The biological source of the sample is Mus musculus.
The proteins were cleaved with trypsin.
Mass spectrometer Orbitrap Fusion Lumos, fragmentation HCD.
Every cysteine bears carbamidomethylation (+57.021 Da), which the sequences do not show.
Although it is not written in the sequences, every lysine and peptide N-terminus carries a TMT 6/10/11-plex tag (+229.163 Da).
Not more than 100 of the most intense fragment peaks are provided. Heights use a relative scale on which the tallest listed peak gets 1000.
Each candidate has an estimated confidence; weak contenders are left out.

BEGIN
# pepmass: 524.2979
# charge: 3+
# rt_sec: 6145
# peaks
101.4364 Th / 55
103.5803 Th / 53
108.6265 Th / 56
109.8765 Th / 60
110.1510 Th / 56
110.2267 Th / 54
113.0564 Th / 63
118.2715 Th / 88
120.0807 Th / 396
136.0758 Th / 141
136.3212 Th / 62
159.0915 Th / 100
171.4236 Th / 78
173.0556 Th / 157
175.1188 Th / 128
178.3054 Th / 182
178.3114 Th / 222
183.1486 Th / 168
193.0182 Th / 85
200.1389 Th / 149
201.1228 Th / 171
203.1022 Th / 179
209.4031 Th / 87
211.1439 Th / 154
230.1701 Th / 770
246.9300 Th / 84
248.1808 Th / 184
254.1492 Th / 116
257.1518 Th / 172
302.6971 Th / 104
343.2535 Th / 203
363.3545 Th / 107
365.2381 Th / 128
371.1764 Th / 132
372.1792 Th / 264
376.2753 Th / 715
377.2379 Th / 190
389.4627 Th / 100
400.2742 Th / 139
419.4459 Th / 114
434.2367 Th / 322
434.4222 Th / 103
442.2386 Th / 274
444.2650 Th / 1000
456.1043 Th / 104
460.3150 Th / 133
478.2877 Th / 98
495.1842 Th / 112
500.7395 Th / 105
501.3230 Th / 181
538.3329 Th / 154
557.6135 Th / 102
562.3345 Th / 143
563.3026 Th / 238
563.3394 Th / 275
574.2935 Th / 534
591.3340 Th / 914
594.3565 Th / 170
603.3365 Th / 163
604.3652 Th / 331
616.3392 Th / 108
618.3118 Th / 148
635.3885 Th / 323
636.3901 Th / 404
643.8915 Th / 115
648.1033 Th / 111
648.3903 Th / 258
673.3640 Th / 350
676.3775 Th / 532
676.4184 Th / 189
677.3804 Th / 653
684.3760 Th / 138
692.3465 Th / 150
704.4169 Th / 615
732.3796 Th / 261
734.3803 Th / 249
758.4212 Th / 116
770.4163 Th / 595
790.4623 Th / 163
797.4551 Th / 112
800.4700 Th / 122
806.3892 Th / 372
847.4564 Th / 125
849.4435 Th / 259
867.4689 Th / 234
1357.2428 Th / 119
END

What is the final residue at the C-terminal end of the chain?
Arginine, R.

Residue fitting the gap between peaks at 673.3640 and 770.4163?
The gap equals 97.0523 and corresponds to proline (P), which has a residue mass of 97.0528.

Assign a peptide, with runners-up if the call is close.
VDFLPPVGVENR
Confidence: high, 99%

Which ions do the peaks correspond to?
immonium F 120.0807, y1 175.1188, whole tag 230.1701, internal-PVG 254.1492, y8(2+) 434.2367, b2 444.2650, a3 563.3394, y5 574.2935, b3 591.3340, y6 673.3640, a4 676.4184, b4 704.4169, y7 770.4163, y8 867.4689

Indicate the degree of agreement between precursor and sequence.
The theoretical value, m/z 524.2979, yields a relative error of +0.1 ppm.

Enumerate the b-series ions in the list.
b2, b3 and b4.

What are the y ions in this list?
y1, y5, y6, y7 and y8.

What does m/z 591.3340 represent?
The peak at m/z 591.3340 belongs to b3, i.e. the first 3 residues (VDF), charge 1+.